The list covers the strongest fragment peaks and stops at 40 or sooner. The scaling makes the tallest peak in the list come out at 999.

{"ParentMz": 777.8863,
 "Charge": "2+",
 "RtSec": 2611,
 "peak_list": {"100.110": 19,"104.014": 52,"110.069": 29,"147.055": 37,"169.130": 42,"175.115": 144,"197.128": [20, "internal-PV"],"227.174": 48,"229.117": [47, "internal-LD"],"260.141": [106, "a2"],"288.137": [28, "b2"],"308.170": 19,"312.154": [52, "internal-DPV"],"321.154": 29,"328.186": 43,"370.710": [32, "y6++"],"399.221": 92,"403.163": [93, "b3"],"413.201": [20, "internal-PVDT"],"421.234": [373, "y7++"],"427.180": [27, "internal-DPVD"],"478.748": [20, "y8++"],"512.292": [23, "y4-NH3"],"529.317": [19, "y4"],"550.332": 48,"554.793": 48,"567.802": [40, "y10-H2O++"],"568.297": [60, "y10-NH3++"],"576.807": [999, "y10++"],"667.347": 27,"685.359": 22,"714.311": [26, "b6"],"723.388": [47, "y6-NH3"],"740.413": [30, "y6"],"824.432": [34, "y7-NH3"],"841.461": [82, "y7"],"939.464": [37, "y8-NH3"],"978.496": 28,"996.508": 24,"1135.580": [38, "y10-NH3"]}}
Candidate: C[+71.0371]LDPVDTPNPTRR
Confidence: medium, 70%
Observed mass: 1553.758 Da

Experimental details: Species listed for the study: Mycobacterium tuberculosis and Homo sapiens. The sample: extract: FASP tryptic digest. The digestion used trypsin. Fragmentation was carried out by HCD, with Q Exactive as the instrument.